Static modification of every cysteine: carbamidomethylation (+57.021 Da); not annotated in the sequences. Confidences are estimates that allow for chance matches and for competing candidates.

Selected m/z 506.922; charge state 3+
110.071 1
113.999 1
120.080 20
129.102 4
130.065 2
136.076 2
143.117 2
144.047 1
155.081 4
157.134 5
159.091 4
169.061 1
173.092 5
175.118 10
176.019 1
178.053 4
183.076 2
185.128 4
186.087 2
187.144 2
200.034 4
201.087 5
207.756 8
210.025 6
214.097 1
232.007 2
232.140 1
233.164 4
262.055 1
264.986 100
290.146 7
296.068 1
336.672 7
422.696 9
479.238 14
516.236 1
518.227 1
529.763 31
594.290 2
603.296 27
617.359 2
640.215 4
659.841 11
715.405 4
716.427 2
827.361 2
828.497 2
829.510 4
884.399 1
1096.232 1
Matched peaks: y1 175.118, y2 290.146, y4 516.236, y5++ 336.672, y7++ 422.696, y8++ 479.238, y9++ 529.763, y10++ 603.296, y11++ 659.841, b2 201.087, y7-NH3 827.361, y10-H2O++ 594.290, b2-H2O 183.076, a2 173.092, int. AL-CO 157.134, int. AL 185.128, imm. F 120.080
Sequence: EALFTLGDRPEDR
Chance of being right: 0.99
Other contenders: none found
PTMs: none
Calculated mass: 1517.7474 Da
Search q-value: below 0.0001
Protein match: FO synthase (fbiC, A0A9R0P3F5)
Organism: Amycolatopsis mediterranei
Precursor neutral mass: 1517.744 Da

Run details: The material is from Amycolatopsis mediterranei S699. The peptides come from proteins digested with trypsin. Data were collected on Q Exactive.